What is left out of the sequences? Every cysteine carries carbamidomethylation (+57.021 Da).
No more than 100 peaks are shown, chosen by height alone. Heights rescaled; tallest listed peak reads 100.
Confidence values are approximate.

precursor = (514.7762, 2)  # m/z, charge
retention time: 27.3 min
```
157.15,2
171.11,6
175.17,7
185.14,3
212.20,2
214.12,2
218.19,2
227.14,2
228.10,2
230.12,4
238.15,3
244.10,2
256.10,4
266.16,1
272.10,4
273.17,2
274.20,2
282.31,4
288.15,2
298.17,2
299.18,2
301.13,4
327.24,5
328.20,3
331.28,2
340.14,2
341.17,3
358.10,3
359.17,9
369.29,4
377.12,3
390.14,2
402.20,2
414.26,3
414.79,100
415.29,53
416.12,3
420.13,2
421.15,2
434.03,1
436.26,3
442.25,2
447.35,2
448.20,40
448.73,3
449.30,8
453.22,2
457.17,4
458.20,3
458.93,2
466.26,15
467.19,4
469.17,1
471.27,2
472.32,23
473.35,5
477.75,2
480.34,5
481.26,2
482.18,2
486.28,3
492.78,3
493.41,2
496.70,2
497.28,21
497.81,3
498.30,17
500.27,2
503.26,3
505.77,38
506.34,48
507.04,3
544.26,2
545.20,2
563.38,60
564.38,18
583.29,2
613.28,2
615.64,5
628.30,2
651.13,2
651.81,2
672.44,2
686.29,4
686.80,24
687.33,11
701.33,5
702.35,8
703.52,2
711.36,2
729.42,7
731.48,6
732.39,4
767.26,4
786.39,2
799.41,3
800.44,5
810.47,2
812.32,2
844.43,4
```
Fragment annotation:
| m/z | ion |
|---|---|
| 175.17 | y1 +R |
| 369.29 | y3 +PP |
| 563.38 | y5 +PP |
| 731.48 | y7 +PA |
| 414.79 | y8 2+ +P |
| 298.17 | b3 +EAP |
| 448.20 | b5-H2O or y4-H2O |
| 466.26 | b5 or y4 |
| 505.77 | precursor-H2O 2+ |
| 564.38 | y5 M+1 |
Candidate: EAPPAPPPPR
P(correct): 0.95
Competing matches: none
Elemental formula: C47H73N13O13
Precursor error: -7.0 ppm
Intensity explained: 39%
From protein: PDZ domain-containing protein (AB1Y20_008294, A0AB34ITX8)
Location: 308-317
Protein's organism: Prymnesium parvum
Residues the ladder does not order: E1-A2, P4-A5

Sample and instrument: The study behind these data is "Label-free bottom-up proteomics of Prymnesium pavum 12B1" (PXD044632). This sample is of Prymnesium parvum origin. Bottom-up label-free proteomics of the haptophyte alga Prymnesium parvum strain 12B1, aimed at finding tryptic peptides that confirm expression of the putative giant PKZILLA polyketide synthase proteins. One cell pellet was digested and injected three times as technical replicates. Lyophilized cells lysed in urea/SDS buffer, sonicated, reduced (DTT), alkylated (IAA), trypsin digested; nanoLC C18 (150 mm) 183-min gradient, Orbitrap Fusion positive mode, data-dependent HCD with ion-trap MS2. The sample: strain: 12B1; material: lyophilized cell pellet; extract: tryptic peptides (urea/SDS lysate). Digestion enzyme: trypsin. MS/MS on Orbitrap Fusion, fragmentation by CID. The fragment scans are low resolution (about ±0.5 m/z).